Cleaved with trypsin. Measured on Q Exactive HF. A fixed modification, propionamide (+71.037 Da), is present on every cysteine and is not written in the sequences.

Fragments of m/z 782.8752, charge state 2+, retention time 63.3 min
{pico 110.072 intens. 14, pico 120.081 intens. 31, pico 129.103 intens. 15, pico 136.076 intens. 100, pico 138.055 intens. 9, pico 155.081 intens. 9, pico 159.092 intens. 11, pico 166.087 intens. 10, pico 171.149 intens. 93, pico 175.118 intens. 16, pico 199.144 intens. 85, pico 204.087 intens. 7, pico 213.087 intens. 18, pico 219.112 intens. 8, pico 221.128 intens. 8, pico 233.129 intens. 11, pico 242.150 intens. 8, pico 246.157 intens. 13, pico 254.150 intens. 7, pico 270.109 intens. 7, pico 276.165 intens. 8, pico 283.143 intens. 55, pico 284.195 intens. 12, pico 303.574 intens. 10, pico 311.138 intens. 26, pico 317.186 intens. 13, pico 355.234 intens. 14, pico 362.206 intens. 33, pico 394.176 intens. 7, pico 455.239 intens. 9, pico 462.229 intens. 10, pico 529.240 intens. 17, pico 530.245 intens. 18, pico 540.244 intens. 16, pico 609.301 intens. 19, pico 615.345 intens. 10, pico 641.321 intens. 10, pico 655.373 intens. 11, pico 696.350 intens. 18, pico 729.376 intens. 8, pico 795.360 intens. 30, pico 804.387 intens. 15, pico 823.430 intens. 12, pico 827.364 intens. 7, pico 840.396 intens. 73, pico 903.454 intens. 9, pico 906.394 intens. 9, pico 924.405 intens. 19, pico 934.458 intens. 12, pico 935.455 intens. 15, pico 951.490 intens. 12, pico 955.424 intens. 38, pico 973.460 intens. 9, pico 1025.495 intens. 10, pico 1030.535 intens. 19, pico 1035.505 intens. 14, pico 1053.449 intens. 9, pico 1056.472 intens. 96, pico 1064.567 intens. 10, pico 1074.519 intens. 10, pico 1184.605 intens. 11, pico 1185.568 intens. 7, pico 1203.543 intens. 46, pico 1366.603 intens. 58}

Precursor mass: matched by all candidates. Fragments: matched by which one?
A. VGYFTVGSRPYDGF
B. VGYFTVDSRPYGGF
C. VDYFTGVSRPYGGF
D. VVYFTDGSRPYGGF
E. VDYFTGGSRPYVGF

Best fit: D
How many b and y ions does each candidate match? 2 for A, 4 for B, 4 for C, 11 for D and 2 for E.

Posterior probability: 0.99
What each peak is:
120.081 imm(F)
136.076 imm(Y)
166.087 y1
171.149 a2
199.144 b2
283.143 internal YF-CO
311.138 internal YF
362.206 b3
540.244 y5
696.350 y6
840.396 y8
955.424 y9
1025.495 b9
1056.472 y10
1203.543 y11
1366.603 y12